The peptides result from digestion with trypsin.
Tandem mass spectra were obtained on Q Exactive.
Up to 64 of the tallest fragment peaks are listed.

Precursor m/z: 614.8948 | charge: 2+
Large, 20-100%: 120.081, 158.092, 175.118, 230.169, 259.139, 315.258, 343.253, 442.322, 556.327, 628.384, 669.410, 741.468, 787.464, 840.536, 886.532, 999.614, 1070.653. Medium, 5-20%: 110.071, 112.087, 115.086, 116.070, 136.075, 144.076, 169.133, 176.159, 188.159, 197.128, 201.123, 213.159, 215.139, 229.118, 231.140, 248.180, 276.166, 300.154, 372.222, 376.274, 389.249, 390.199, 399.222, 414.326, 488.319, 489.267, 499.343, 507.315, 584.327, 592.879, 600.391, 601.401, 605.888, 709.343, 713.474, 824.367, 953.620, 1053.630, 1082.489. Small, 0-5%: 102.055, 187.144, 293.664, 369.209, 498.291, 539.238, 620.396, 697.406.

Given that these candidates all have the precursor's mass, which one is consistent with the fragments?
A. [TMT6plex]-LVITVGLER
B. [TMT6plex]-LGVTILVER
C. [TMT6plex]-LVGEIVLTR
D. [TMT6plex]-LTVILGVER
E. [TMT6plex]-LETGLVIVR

C, namely [TMT6plex]-LVGEIVLTR. Matching b and y ions: 5 for A, 6 for B, 14 for C, 3 for D and 3 for E.

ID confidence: very strong
What each peak is:
ion	m/z
y(1)	175.118
y(2)	276.166
y(3)	389.249
y(4)	488.319
y(5)	601.401
y(7)	787.464
y(8)	886.532
b(1)	343.253
b(2)	442.322
b(3)	499.343
b(4)	628.384
b(5)	741.468
b(6)	840.536
b(7)	953.620
y(1)-NH3	158.092
y(2)-NH3	259.139
y(3)-NH3	372.222
a(1)	315.258
a(2)	414.326
a(4)	600.391
a(5)	713.474
precursor-H2O²⁺	605.888
internal LT-CO	187.144
internal LT-H2O	197.128
internal IV	213.159
internal LT	215.139
internal GEI	300.154
internal VGEI	399.222
Imm-E	102.055
Imm-R-NH3	112.087
cleaved tag	230.169